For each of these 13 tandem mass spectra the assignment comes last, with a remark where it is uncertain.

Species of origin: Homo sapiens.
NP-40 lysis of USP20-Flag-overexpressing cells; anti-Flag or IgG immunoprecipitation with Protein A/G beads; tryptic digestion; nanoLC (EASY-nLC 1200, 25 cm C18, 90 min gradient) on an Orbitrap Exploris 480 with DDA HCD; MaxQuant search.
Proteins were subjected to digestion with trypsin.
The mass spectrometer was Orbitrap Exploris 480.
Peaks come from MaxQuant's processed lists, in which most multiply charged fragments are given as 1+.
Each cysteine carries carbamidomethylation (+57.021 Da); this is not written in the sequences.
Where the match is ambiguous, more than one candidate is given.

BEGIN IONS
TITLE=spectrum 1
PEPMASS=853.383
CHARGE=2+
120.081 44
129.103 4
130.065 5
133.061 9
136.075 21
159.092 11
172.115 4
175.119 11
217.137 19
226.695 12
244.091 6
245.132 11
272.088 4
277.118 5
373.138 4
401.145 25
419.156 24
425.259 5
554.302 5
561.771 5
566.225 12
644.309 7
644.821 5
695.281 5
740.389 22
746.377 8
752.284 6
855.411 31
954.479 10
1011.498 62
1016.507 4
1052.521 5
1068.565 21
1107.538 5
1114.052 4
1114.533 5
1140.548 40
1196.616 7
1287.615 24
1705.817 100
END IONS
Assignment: SN[Ammonia-loss]SFFEGVDWEHIR
Conf.: 0.70
Peaks accounted for: 1011.498: y8; 120.081: imm. F; 1140.548: y9; 855.411: y6; 401.145: b4-H2O; 419.156: b4; 1287.615: y10; 740.389: y5; 566.225: b5; 159.092: imm. W; 175.119: y1; 954.479: y7; 644.309: y10++; 244.091: a3; 752.284: b7; 554.302: y4; 277.118: int. FE; 425.259: y3; 561.771: y9-H2O++; 272.088: b3

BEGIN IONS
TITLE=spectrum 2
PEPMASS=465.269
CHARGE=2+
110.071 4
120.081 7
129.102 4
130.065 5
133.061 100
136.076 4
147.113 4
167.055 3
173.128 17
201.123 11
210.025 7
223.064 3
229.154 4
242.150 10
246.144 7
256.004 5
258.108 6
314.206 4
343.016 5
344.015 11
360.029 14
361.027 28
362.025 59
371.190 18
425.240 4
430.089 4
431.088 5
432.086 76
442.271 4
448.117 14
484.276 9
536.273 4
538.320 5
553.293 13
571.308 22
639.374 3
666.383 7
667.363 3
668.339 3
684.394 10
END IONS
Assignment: TVLQELIN
Conf.: 0.99
Calculated mass: 928.5229 Da
Bonds covered: 6 of 7
Peaks accounted for: 133.061: y1; 571.308: b5; 371.190: int. LQE; 173.128: a2; 553.293: b5-H2O; 201.123: b2; 684.394: b6; 484.276: int. LQEL; 246.144: y2; 666.383: b6-H2O; 425.240: b4-NH3; 442.271: b4; 314.206: b3; 667.363: b6-NH3

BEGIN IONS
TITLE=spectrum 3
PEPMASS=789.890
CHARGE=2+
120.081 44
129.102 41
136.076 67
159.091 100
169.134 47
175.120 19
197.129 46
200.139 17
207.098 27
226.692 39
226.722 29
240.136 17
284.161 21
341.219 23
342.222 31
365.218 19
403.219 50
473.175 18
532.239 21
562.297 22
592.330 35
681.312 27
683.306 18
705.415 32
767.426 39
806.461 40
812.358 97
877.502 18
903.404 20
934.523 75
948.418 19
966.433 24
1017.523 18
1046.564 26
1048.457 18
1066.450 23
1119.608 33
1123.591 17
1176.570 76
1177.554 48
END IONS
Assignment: MPDEPLEPGPLPVST
Conf.: 0.90
Calculated mass: 1577.7647 Da
Bonds covered: 6 of 14
Peaks accounted for: 812.358: b7; 1176.570: b11; 403.219: y4; 767.426: y8; 681.312: int. PDEPLE; 207.098: y2; 966.433: b9; 284.161: int. PVS; 948.418: b9-H2O; 365.218: int. PGPL; 473.175: b4; 683.306: b6

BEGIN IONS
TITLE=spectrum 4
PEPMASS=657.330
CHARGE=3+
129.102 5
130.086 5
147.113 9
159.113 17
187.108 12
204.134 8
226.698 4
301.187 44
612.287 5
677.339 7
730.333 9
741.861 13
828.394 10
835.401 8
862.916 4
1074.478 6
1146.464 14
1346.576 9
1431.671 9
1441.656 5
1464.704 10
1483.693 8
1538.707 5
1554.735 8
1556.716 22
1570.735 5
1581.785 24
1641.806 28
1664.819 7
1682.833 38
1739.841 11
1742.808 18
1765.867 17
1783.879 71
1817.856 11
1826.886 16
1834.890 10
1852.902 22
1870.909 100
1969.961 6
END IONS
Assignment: VSTTVETFQDLSLPIPGK + a calcium ion in place of two protons (+37.947 Da) (site open)
Conf.: 0.90
Peaks accounted for: 1870.909: y17; 1783.879: y16; 301.187: y3; 1682.833: y15; 1581.785: y14; 1556.716: b14; 1852.902: y17-H2O; 159.113: a2; 1765.867: y16-H2O; 1146.464: b10; 741.861: y13++; 187.108: b2; 1464.704: y13-H2O; 147.113: y1; 1346.576: b12; 204.134: y2; 1664.819: y15-H2O; 677.339: y12++; 129.102: y1-H2O; 1538.707: b14-H2O; 130.086: y1-NH3; 1441.656: b13-H2O

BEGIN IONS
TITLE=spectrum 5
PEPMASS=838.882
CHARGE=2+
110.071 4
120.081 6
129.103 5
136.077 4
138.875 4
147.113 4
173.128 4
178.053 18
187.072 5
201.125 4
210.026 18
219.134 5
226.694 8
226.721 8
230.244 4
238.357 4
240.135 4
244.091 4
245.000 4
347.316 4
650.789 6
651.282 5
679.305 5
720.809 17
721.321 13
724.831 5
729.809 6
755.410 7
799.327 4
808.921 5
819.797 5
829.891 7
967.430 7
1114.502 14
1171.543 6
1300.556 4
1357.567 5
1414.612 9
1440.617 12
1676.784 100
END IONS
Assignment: LGGQVMHDEFGEGTVT
Conf.: 0.80
Peaks accounted for: 720.809: b14-H2O++; 1114.502: b10; 1440.617: b14-H2O; 829.891: parent-H2O++; 967.430: b9; 729.809: b14++; 1171.543: b11; 120.081: imm. F; 650.789: b12++; 1357.567: b13; 219.134: y2; 679.305: b13++; 1300.556: b12; 110.071: imm. H; 244.091: int. GEG; 201.125: y2-H2O

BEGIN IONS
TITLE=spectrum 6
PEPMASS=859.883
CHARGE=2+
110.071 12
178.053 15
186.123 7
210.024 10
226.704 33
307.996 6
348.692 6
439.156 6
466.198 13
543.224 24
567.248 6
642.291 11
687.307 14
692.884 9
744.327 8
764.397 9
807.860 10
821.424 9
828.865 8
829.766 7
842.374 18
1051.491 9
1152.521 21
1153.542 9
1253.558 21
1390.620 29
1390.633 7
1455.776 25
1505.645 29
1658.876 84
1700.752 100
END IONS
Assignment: NVDHTTENEDELFR
Conf.: 0.90
Calculated mass: 1717.7544 Da
Bonds covered: 4 of 13
Peaks accounted for: 1505.645: y12; 1390.620: y11; 1253.558: y10; 1152.521: y9; 687.307: y11-NH3++; 466.198: b4; 110.071: imm. H; 744.327: y12-H2O++; 186.123: a2; 567.248: b5

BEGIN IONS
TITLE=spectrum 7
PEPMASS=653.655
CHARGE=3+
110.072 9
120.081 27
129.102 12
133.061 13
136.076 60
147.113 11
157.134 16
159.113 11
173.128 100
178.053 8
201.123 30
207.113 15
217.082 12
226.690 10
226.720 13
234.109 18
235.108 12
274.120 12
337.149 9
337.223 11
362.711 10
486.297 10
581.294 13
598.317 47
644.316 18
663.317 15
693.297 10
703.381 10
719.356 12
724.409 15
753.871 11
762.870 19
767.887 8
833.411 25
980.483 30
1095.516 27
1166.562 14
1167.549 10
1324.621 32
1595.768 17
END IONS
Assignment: SLYASLGTADFYTEHGVK
Conf.: 0.99
Calculated mass: 1957.9422 Da
Bonds covered: 9 of 17
Peaks accounted for: 173.128: a2; 136.076: imm. Y; 1324.621: y12; 980.483: y8; 201.123: b2; 120.081: imm. F; 1095.516: y9; 833.411: y7; 762.870: y14++; 1595.768: y15; 207.113: int. YA-CO; 719.356: y13++; 235.108: int. YA; 129.102: y1-H2O; 753.871: y14-H2O++; 147.113: y1; 110.072: imm. H

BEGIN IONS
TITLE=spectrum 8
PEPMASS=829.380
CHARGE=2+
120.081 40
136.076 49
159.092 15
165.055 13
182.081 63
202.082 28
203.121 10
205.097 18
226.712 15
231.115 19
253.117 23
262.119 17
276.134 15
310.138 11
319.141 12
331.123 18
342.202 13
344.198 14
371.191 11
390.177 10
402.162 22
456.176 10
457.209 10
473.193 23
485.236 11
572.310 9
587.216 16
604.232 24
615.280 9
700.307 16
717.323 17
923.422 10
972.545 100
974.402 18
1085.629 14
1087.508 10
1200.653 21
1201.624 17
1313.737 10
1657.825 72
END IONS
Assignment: NSEAAMLQELNFGAY
Conf.: 0.99
Calculated mass: 1656.7454 Da
Bonds covered: 11 of 14
Peaks accounted for: 182.081: y1; 136.076: imm. Y; 120.081: imm. F; 202.082: b2; 604.232: b6; 473.193: b5; 253.117: y2; 402.162: b4; 331.123: b3; 205.097: int. FG; 717.323: b7; 262.119: int. NF; 700.307: b7-NH3; 587.216: b6-NH3; 276.134: int. FGA; 319.141: int. NFG; 310.138: y3; 485.236: int. QELN; 371.191: int. LQE; 1087.508: b10; 456.176: b5-NH3; 390.177: int. NFGA; 457.209: y4; 923.422: y8-H2O

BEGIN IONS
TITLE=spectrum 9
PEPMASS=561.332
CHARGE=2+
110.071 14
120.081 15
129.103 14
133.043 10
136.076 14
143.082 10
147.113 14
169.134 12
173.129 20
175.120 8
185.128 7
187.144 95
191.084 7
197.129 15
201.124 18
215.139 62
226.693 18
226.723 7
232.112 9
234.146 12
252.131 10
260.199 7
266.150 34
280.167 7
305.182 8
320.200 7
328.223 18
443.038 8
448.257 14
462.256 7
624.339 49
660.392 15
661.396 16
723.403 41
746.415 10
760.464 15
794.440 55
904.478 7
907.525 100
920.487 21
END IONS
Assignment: TLLAVGVYSAK
Conf.: 0.99
Calculated mass: 1120.6492 Da
Bonds covered: 6 of 10
Peaks accounted for: 907.525: y9; 187.144: a2; 215.139: b2; 794.440: y8; 624.339: y6; 723.403: y7; 201.124: y2-NH3; 328.223: b3; 197.129: b2-H2O; 129.103: y1-H2O; 147.113: y1; 136.076: imm. Y; 305.182: y3; 185.128: int. LA

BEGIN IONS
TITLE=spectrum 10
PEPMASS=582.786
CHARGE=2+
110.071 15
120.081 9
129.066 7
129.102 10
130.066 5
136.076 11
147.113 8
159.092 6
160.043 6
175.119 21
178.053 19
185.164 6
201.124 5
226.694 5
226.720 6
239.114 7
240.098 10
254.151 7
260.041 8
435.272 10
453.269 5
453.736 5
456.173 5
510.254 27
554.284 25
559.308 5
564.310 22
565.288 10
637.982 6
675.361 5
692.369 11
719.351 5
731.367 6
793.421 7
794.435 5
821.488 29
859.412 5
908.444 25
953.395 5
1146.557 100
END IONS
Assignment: QQDTQEFLR
Conf.: 0.99
Calculated mass: 1163.5571 Da
Bonds covered: 6 of 8
Peaks accounted for: 908.444: y7; 564.310: y4; 175.119: y1; 692.369: y5; 435.272: y3; 240.098: b2-NH3; 120.081: imm. F; 239.114: b2-H2O; 793.421: y6; 456.173: b4-NH3

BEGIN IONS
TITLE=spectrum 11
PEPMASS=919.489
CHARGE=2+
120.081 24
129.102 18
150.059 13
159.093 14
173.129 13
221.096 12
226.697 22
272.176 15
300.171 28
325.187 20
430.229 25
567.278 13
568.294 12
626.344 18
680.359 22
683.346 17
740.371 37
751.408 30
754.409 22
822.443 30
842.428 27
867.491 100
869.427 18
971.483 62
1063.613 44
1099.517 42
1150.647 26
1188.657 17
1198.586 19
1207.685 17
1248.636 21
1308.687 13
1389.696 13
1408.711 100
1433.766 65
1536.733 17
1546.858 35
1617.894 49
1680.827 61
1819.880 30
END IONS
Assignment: KETAPVQLPVSGPELAAM
Conf.: 0.99
Calculated mass: 1836.9655 Da
Bonds covered: 11 of 17
Peaks accounted for: 867.491: b8; 1433.766: b14; 971.483: y10; 1617.894: b16; 1063.613: b10; 1546.858: b15; 1150.647: b11; 430.229: b4; 754.409: b7; 325.187: int. PVQ; 626.344: b6; 1207.685: b12; 567.278: int. PVSGPE; 150.059: y1; 221.096: y2

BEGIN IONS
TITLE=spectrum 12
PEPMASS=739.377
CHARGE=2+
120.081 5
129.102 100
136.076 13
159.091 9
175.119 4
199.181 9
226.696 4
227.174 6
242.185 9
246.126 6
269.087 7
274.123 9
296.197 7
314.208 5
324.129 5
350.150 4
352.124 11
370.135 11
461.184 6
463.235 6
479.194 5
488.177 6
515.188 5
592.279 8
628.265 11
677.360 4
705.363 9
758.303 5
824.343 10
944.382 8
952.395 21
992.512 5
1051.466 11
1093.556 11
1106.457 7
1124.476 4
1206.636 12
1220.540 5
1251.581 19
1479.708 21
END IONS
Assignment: ILSLVQCLTCDR
Conf.: 0.99
Calculated mass: 1476.7429 Da
Bonds covered: 6 of 11
Peaks accounted for: 952.395: y7; 1251.581: y10; 1051.466: y8; 824.343: y6; 199.181: a2; 296.197: b3-H2O; 227.174: b2; 314.208: b3; 175.119: y1

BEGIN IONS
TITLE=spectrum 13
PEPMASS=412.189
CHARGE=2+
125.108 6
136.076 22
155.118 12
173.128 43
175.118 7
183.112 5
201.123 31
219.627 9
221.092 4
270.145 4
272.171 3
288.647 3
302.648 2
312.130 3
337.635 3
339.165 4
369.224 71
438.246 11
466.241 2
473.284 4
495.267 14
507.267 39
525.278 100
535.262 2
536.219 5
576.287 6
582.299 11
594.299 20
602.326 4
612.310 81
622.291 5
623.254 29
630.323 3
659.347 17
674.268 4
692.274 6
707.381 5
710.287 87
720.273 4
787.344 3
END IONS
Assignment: LSSS[Phospho]PPR
Conf.: 0.99
Calculated mass: 822.3637 Da
Bonds covered: 6 of 6
Peaks accounted for: 525.278: y5-H3PO4; 710.287: y6; 612.310: y6-H3PO4; 369.224: y3; 173.128: a2; 201.123: b2; 623.254: y5; 438.246: y4-H3PO4; 219.627: y4-H3PO4++; 175.118: y1; 692.274: y6-H2O; 183.112: b2-H2O; 536.219: y4; 270.145: b3-H2O; 272.171: y2; 312.130: y5++